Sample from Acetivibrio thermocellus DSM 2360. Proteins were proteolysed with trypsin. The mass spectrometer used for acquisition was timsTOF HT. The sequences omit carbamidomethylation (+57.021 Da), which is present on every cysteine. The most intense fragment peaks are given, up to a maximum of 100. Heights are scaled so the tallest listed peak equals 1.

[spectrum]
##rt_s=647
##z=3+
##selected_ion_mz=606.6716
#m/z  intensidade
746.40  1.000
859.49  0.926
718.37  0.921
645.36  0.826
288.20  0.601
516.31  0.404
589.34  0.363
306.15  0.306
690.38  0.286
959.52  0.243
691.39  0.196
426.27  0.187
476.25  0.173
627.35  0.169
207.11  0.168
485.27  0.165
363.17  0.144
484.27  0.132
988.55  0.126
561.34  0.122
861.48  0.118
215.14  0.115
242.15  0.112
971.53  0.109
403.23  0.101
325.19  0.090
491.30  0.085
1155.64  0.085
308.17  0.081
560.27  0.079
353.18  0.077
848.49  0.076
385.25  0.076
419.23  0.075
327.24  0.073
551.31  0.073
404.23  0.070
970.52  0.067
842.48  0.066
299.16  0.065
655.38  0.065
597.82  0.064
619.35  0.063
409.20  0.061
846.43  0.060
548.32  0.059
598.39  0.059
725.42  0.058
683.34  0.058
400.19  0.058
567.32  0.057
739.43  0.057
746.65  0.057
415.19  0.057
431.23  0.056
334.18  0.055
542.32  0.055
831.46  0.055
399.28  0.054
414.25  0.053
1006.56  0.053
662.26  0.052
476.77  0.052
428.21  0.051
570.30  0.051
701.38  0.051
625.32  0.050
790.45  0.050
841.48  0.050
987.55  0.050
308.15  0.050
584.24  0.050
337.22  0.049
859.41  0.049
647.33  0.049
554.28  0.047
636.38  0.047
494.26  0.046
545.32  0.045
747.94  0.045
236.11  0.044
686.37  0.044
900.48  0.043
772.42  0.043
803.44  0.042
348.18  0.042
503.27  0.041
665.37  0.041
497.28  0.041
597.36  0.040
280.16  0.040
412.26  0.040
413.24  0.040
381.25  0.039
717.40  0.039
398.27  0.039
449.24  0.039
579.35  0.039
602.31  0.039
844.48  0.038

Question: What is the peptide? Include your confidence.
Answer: YAALGLEIQLTELDIR
Conf.: almost certain
Other possibilities: none close

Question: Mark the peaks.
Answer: 746.40 [y6] | 859.49 [y7] | 718.37 [b7] | 645.36 [y5] | 288.20 [y2] | 516.31 [y4] | 589.34 [b6] | 306.15 [b3] | 690.38 [a7] | 959.52 [b9] | 691.39 [y12-H2O++] | 476.25 [b5] | 627.35 [y5-H2O] | 207.11 [a2] | 485.27 [y8-H2O++] | 561.34 [a6] | 215.14 [internal LT] | 242.15 [internal IQ] | 403.23 [y3] | 1155.64 [b11-H2O] | 419.23 [b4] | 970.52 [y8-NH3] | 542.32 [y9-NH3++] | 831.46 [b8] | 841.48 [y7-H2O] | 987.55 [y8] | 747.94 [y13-H2O++]

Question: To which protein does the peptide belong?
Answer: Beta-xylanase (Cthe_1838, A3DGI0), residues 458 to 473.

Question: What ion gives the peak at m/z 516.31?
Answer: What appears at m/z 516.31 is y4, namely the last 4 residues (LDIR), charge 1+.